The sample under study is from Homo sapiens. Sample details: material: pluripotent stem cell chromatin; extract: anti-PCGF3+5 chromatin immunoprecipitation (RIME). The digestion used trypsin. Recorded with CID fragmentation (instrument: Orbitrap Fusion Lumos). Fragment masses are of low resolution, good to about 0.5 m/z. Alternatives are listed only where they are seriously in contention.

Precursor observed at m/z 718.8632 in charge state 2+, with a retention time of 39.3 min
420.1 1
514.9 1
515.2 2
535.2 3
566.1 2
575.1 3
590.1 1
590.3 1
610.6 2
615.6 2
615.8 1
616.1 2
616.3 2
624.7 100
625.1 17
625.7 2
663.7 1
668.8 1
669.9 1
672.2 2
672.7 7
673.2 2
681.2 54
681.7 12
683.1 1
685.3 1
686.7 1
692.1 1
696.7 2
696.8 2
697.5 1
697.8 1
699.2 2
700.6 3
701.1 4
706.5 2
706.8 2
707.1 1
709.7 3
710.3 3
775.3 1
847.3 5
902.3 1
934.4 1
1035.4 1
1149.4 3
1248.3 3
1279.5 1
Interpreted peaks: {"535.2": "b2", "847.3": "b5", "1149.4": "b8", "1248.3": "b9", "709.7": "precursor-H2O²⁺"}
Putative IDs:
  [TMTpro]-DDPSQSTNVLG | fairly confident
Mods: a TMTpro tag on the N-terminus
Precursor error: +0.2 ppm
Termini: one end was not made by the enzyme
Stretches of unproven order: D1-D2, P3-Q5, S6-N8, L10-G11